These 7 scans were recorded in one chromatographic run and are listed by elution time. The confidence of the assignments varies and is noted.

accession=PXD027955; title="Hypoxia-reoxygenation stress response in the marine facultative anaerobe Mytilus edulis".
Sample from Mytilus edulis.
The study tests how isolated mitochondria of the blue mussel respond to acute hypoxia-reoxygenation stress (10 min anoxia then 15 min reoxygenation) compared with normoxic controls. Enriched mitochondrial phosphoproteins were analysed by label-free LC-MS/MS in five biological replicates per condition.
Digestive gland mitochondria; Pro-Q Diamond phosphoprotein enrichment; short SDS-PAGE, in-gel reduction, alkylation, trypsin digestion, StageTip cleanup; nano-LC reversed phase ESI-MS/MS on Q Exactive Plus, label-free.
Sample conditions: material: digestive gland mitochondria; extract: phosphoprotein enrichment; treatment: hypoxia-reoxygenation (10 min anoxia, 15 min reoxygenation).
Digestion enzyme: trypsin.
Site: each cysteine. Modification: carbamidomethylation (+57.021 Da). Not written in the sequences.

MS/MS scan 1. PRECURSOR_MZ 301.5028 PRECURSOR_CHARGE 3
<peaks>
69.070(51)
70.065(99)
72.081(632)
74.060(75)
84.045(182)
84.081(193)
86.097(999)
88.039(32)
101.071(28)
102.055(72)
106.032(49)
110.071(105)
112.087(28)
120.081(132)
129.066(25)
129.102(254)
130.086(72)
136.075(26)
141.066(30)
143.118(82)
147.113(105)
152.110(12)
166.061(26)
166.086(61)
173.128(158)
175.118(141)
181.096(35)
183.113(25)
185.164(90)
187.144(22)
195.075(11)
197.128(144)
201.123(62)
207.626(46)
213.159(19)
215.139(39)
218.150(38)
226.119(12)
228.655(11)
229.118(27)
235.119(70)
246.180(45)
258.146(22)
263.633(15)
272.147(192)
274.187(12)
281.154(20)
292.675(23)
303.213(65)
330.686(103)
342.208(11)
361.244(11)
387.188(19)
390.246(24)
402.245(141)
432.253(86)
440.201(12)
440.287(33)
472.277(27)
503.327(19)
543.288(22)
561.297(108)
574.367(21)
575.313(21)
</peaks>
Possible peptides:
1. ELVEEKR | 0.45
2. ELVEERK | 0.20
3. something unlisted | 0.35
Measured neutral mass: 901.487 Da
Fragment ions under the best match:
<peaks>
69.070(51) [n/a]
70.065(99) [n/a]
72.081(632) [immonium V]
74.060(75) [n/a]
84.045(182) [immonium E-H2O]
84.081(193) [immonium K-NH3]
86.097(999) [immonium L/I]
88.039(32) [n/a]
101.071(28) [n/a]
102.055(72) [a1]
106.032(49) [n/a]
110.071(105) [n/a]
112.087(28) [immonium R-NH3]
120.081(132) [n/a]
129.066(25) [n/a]
129.102(254) [n/a]
130.086(72) [n/a]
136.075(26) [n/a]
141.066(30) [n/a]
143.118(82) [n/a]
147.113(105) [n/a]
152.110(12) [y2(2+)]
166.061(26) [n/a]
166.086(61) [n/a]
173.128(158) [n/a]
175.118(141) [y1]
181.096(35) [n/a]
183.113(25) [n/a]
185.164(90) [int. LV-CO]
187.144(22) [n/a]
195.075(11) [n/a]
197.128(144) [n/a]
201.123(62) [int. VE-CO]
207.626(46) [y3-H2O(2+)]
213.159(19) [int. LV]
215.139(39) [a2]
218.150(38) [n/a]
226.119(12) [n/a]
228.655(11) [n/a]
229.118(27) [int. VE]
235.119(70) [n/a]
246.180(45) [n/a]
258.146(22) [int. EK]
263.633(15) [n/a]
272.147(192) [y4-H2O(2+)]
274.187(12) [n/a]
281.154(20) [y4(2+)]
292.675(23) [n/a]
303.213(65) [y2]
330.686(103) [y5(2+)]
342.208(11) [n/a]
361.244(11) [n/a]
387.188(19) [int. EEK]
390.246(24) [n/a]
402.245(141) [n/a]
432.253(86) [y3]
440.201(12) [n/a]
440.287(33) [n/a]
472.277(27) [n/a]
503.327(19) [n/a]
543.288(22) [y4-H2O]
561.297(108) [y4]
574.367(21) [n/a]
575.313(21) [n/a]
</peaks>

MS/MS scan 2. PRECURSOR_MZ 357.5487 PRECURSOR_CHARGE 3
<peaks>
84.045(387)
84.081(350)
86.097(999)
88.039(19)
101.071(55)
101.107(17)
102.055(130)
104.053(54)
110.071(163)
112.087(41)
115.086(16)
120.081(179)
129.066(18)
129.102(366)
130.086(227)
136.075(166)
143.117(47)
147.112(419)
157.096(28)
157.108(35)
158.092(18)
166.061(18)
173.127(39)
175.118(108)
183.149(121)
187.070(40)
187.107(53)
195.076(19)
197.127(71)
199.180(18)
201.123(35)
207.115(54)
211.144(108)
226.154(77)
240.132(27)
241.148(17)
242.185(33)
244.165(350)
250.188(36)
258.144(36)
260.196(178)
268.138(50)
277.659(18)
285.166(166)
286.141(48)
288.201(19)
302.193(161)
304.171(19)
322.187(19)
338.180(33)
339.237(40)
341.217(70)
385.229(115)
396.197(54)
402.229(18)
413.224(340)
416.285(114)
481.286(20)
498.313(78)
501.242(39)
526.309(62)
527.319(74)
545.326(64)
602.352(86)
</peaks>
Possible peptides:
1. RQQLEGVLK | 0.99
Error: -0.1 ppm
Measured neutral mass: 1069.624 Da
Fragment ions:
<peaks>
84.045(387) [immonium E-H2O]
84.081(350) [immonium K-NH3]
86.097(999) [immonium L/I]
88.039(19) [n/a]
101.071(55) [immonium Q]
101.107(17) [immonium K]
102.055(130) [immonium E]
104.053(54) [n/a]
110.071(163) [n/a]
112.087(41) [immonium R-NH3]
115.086(16) [n/a]
120.081(179) [n/a]
129.066(18) [n/a]
129.102(366) [y1-H2O]
130.086(227) [y1-NH3]
136.075(166) [n/a]
143.117(47) [n/a]
147.112(419) [y1]
157.096(28) [int. GV]
157.108(35) [n/a]
158.092(18) [n/a]
166.061(18) [n/a]
173.127(39) [n/a]
175.118(108) [n/a]
183.149(121) [n/a]
187.070(40) [int. EG]
187.107(53) [n/a]
195.076(19) [n/a]
197.127(71) [n/a]
199.180(18) [n/a]
201.123(35) [n/a]
207.115(54) [b3(2+)]
211.144(108) [n/a]
226.154(77) [n/a]
240.132(27) [n/a]
241.148(17) [n/a]
242.185(33) [y2-H2O]
244.165(350) [n/a]
250.188(36) [n/a]
258.144(36) [n/a]
260.196(178) [y2]
268.138(50) [b2-NH3]
277.659(18) [n/a]
285.166(166) [b2]
286.141(48) [int. EGV]
288.201(19) [n/a]
302.193(161) [n/a]
304.171(19) [n/a]
322.187(19) [n/a]
338.180(33) [n/a]
339.237(40) [n/a]
341.217(70) [n/a]
385.229(115) [a3]
396.197(54) [b3-NH3]
402.229(18) [n/a]
413.224(340) [b3]
416.285(114) [y4]
481.286(20) [n/a]
498.313(78) [a4]
501.242(39) [n/a]
526.309(62) [b4]
527.319(74) [y5-H2O]
545.326(64) [y5]
602.352(86) [n/a]
</peaks>

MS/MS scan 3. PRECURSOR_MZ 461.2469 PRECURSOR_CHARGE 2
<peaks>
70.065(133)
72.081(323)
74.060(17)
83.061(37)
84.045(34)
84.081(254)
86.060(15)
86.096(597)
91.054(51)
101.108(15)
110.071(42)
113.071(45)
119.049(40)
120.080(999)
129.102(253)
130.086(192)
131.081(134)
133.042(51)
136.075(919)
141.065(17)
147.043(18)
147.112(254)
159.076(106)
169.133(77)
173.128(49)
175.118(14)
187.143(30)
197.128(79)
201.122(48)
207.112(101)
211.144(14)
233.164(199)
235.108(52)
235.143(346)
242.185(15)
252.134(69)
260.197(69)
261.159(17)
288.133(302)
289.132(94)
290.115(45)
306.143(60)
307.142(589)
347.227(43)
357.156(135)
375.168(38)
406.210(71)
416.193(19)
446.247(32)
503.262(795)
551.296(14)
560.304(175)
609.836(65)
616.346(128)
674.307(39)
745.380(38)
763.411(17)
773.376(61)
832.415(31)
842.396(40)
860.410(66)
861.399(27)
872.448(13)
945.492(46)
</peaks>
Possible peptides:
1. ASFIPVCK | 0.99
Error: +0.3 ppm
Measured neutral mass: 920.479 Da
Fragment ions:
<peaks>
70.065(133) [immonium P]
72.081(323) [immonium V]
74.060(17) [n/a]
83.061(37) [n/a]
84.045(34) [n/a]
84.081(254) [immonium K-NH3]
86.060(15) [n/a]
86.096(597) [immonium L/I]
91.054(51) [n/a]
101.108(15) [immonium K]
110.071(42) [n/a]
113.071(45) [n/a]
119.049(40) [n/a]
120.080(999) [immonium F]
129.102(253) [y1-H2O]
130.086(192) [y1-NH3]
131.081(134) [a2]
133.042(51) [immonium C(cam)]
136.075(919) [n/a]
141.065(17) [b2-H2O]
147.043(18) [n/a]
147.112(254) [y1]
159.076(106) [b2]
169.133(77) [int. PV-CO]
173.128(49) [n/a]
175.118(14) [n/a]
187.143(30) [n/a]
197.128(79) [int. PV]
201.122(48) [n/a]
207.112(101) [int. SF-CO]
211.144(14) [int. IP]
233.164(199) [int. FI-CO]
235.108(52) [int. SF]
235.143(346) [n/a]
242.185(15) [n/a]
252.134(69) [y4(2+)]
260.197(69) [n/a]
261.159(17) [int. FI]
288.133(302) [b3-H2O]
289.132(94) [y2-H2O]
290.115(45) [y2-NH3]
306.143(60) [b3]
307.142(589) [y2]
347.227(43) [n/a]
357.156(135) [int. PVC]
375.168(38) [n/a]
406.210(71) [y3]
416.193(19) [n/a]
446.247(32) [n/a]
503.262(795) [y4]
551.296(14) [n/a]
560.304(175) [n/a]
609.836(65) [n/a]
616.346(128) [y5]
674.307(39) [n/a]
745.380(38) [n/a]
763.411(17) [y6]
773.376(61) [n/a]
832.415(31) [n/a]
842.396(40) [n/a]
860.410(66) [n/a]
861.399(27) [n/a]
872.448(13) [n/a]
945.492(46) [n/a]
</peaks>

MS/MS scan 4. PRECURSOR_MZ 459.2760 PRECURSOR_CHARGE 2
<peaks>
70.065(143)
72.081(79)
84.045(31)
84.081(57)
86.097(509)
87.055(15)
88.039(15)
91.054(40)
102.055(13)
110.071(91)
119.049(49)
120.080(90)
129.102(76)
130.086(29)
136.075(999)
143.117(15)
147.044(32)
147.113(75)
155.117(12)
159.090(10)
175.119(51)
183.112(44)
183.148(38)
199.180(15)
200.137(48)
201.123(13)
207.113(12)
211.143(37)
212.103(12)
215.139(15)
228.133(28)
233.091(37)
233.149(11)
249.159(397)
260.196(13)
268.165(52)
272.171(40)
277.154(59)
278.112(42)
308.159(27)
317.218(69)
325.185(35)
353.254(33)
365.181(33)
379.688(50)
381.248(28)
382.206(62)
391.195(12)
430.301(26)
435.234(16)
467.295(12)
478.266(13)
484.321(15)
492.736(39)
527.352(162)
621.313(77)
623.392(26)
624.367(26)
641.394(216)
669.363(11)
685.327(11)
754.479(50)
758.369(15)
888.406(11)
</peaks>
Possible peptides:
1. YINPLGIK | 0.99
Error: -0.8 ppm
Measured neutral mass: 916.537 Da
Fragment ions:
<peaks>
70.065(143) [immonium P]
72.081(79) [n/a]
84.045(31) [n/a]
84.081(57) [immonium K-NH3]
86.097(509) [immonium L/I]
87.055(15) [immonium N]
88.039(15) [n/a]
91.054(40) [n/a]
102.055(13) [n/a]
110.071(91) [n/a]
119.049(49) [n/a]
120.080(90) [n/a]
129.102(76) [y1-H2O]
130.086(29) [y1-NH3]
136.075(999) [immonium Y]
143.117(15) [n/a]
147.044(32) [n/a]
147.113(75) [y1]
155.117(12) [n/a]
159.090(10) [n/a]
175.119(51) [n/a]
183.112(44) [n/a]
183.148(38) [int. PL-CO]
199.180(15) [n/a]
200.137(48) [int. IN-CO]
201.123(13) [n/a]
207.113(12) [n/a]
211.143(37) [int. PL]
212.103(12) [int. NP]
215.139(15) [n/a]
228.133(28) [int. IN]
233.091(37) [n/a]
233.149(11) [n/a]
249.159(397) [a2]
260.196(13) [y2]
268.165(52) [int. PLG]
272.171(40) [n/a]
277.154(59) [b2]
278.112(42) [n/a]
308.159(27) [n/a]
317.218(69) [y3]
325.185(35) [int. INP]
353.254(33) [n/a]
365.181(33) [n/a]
379.688(50) [n/a]
381.248(28) [int. PLGI]
382.206(62) [int. NPLG]
391.195(12) [b3]
430.301(26) [y4]
435.234(16) [n/a]
467.295(12) [n/a]
478.266(13) [n/a]
484.321(15) [n/a]
492.736(39) [n/a]
527.352(162) [y5]
621.313(77) [n/a]
623.392(26) [n/a]
624.367(26) [y6-NH3]
641.394(216) [y6]
669.363(11) [n/a]
685.327(11) [n/a]
754.479(50) [y7]
758.369(15) [n/a]
888.406(11) [n/a]
</peaks>

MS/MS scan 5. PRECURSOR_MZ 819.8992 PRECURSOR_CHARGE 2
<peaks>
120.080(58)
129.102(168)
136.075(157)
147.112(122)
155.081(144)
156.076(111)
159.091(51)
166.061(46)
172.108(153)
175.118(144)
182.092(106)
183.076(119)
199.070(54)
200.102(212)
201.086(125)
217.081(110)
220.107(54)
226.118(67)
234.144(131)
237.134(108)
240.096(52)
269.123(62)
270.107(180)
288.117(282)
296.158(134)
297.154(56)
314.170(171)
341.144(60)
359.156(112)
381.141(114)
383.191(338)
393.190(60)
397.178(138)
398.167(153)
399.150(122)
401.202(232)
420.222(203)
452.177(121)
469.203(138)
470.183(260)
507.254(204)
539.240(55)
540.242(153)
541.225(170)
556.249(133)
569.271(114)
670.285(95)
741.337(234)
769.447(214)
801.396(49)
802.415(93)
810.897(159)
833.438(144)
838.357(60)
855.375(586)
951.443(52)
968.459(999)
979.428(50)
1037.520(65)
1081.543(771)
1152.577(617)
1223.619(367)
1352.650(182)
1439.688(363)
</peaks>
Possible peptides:
1. QASEAAILNANYMSR | 0.99
Error: +0.4 ppm
Measured neutral mass: 1637.784 Da
Fragment ions:
<peaks>
120.080(58) [n/a]
129.102(168) [n/a]
136.075(157) [immonium Y]
147.112(122) [n/a]
155.081(144) [n/a]
156.076(111) [n/a]
159.091(51) [n/a]
166.061(46) [n/a]
172.108(153) [a2]
175.118(144) [y1]
182.092(106) [b2-H2O]
183.076(119) [b2-NH3]
199.070(54) [int. SE-H2O]
200.102(212) [b2]
201.086(125) [int. EA]
217.081(110) [int. SE]
220.107(54) [n/a]
226.118(67) [n/a]
234.144(131) [n/a]
237.134(108) [n/a]
240.096(52) [n/a]
269.123(62) [b3-H2O]
270.107(180) [b3-NH3]
288.117(282) [int. ASE]
296.158(134) [n/a]
297.154(56) [n/a]
314.170(171) [n/a]
341.144(60) [n/a]
359.156(112) [int. ASEA]
381.141(114) [n/a]
383.191(338) [n/a]
393.190(60) [y3]
397.178(138) [n/a]
398.167(153) [b4-H2O]
399.150(122) [b4-NH3]
401.202(232) [n/a]
420.222(203) [n/a]
452.177(121) [n/a]
469.203(138) [b5-H2O]
470.183(260) [b5-NH3]
507.254(204) [n/a]
539.240(55) [n/a]
540.242(153) [b6-H2O]
541.225(170) [b6-NH3]
556.249(133) [y4]
569.271(114) [n/a]
670.285(95) [n/a]
741.337(234) [y6]
769.447(214) [n/a]
801.396(49) [n/a]
802.415(93) [n/a]
810.897(159) [prec-H2O(2+)]
833.438(144) [n/a]
838.357(60) [n/a]
855.375(586) [y7]
951.443(52) [n/a]
968.459(999) [y8]
979.428(50) [n/a]
1037.520(65) [n/a]
1081.543(771) [y9]
1152.577(617) [y10]
1223.619(367) [y11]
1352.650(182) [y12]
1439.688(363) [y13]
</peaks>

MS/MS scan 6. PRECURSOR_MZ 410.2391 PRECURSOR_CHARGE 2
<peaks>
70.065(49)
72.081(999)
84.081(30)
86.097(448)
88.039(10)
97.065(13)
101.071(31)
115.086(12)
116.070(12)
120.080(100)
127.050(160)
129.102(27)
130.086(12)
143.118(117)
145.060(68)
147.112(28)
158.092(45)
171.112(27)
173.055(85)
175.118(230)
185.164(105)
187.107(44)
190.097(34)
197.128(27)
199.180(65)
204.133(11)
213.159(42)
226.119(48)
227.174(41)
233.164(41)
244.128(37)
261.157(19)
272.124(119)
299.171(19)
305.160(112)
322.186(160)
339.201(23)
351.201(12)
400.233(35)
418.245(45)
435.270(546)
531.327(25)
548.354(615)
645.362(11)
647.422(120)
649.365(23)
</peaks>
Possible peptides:
1. GDVLFIR | 0.45
2. GDLVFIR | 0.05
3. GDIVFLR | 0.05
4. something unlisted | 0.45
Measured neutral mass: 818.464 Da
Fragment ions under the best match:
<peaks>
70.065(49) [n/a]
72.081(999) [immonium V]
84.081(30) [n/a]
86.097(448) [immonium L/I]
88.039(10) [immonium D]
97.065(13) [n/a]
101.071(31) [n/a]
115.086(12) [n/a]
116.070(12) [n/a]
120.080(100) [immonium F]
127.050(160) [n/a]
129.102(27) [n/a]
130.086(12) [n/a]
143.118(117) [n/a]
145.060(68) [a2]
147.112(28) [n/a]
158.092(45) [y1-NH3]
171.112(27) [n/a]
173.055(85) [b2]
175.118(230) [y1]
185.164(105) [int. VL-CO]
187.107(44) [n/a]
190.097(34) [n/a]
197.128(27) [n/a]
199.180(65) [n/a]
204.133(11) [n/a]
213.159(42) [int. VL]
226.119(48) [n/a]
227.174(41) [n/a]
233.164(41) [int. LF-CO]
244.128(37) [a3]
261.157(19) [int. LF]
272.124(119) [b3]
299.171(19) [n/a]
305.160(112) [n/a]
322.186(160) [n/a]
339.201(23) [n/a]
351.201(12) [n/a]
400.233(35) [n/a]
418.245(45) [y3-NH3]
435.270(546) [y3]
531.327(25) [y4-NH3]
548.354(615) [y4]
645.362(11) [b6]
647.422(120) [y5]
649.365(23) [n/a]
</peaks>

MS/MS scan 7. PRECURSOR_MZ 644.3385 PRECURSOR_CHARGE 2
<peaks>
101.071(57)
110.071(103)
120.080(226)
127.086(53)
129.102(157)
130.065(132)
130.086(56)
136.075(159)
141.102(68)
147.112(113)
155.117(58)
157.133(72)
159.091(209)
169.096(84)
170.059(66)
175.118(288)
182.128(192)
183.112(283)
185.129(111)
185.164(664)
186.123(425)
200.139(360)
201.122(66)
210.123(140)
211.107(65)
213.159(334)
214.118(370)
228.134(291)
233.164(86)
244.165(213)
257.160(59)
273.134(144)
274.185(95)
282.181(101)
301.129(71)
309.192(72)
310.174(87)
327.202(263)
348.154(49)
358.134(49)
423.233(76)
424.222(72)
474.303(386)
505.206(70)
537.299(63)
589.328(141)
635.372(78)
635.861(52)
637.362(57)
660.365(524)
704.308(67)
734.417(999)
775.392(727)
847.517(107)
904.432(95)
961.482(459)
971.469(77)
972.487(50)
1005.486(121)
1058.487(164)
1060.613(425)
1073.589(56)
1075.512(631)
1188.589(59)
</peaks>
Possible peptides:
1. VLNWDADTVVR | 0.99
Error: +0.4 ppm
Measured neutral mass: 1286.662 Da
Fragment ions:
<peaks>
101.071(57) [n/a]
110.071(103) [n/a]
120.080(226) [n/a]
127.086(53) [n/a]
129.102(157) [n/a]
130.065(132) [n/a]
130.086(56) [n/a]
136.075(159) [n/a]
141.102(68) [n/a]
147.112(113) [n/a]
155.117(58) [n/a]
157.133(72) [n/a]
159.091(209) [immonium W]
169.096(84) [n/a]
170.059(66) [n/a]
175.118(288) [y1]
182.128(192) [n/a]
183.112(283) [int. TV-H2O]
185.129(111) [n/a]
185.164(664) [a2]
186.123(425) [n/a]
200.139(360) [int. LN-CO]
201.122(66) [int. TV]
210.123(140) [n/a]
211.107(65) [n/a]
213.159(334) [b2]
214.118(370) [n/a]
228.134(291) [int. LN]
233.164(86) [n/a]
244.165(213) [n/a]
257.160(59) [y2-NH3]
273.134(144) [int. NW-CO]
274.185(95) [y2]
282.181(101) [n/a]
301.129(71) [int. NW]
309.192(72) [b3-H2O]
310.174(87) [b3-NH3]
327.202(263) [b3]
348.154(49) [n/a]
358.134(49) [n/a]
423.233(76) [n/a]
424.222(72) [n/a]
474.303(386) [y4]
505.206(70) [n/a]
537.299(63) [n/a]
589.328(141) [y5]
635.372(78) [n/a]
635.861(52) [n/a]
637.362(57) [n/a]
660.365(524) [y6]
704.308(67) [n/a]
734.417(999) [n/a]
775.392(727) [y7]
847.517(107) [n/a]
904.432(95) [n/a]
961.482(459) [n/a]
971.469(77) [n/a]
972.487(50) [n/a]
1005.486(121) [n/a]
1058.487(164) [y9-NH3]
1060.613(425) [n/a]
1073.589(56) [n/a]
1075.512(631) [y9]
1188.589(59) [y10]
</peaks>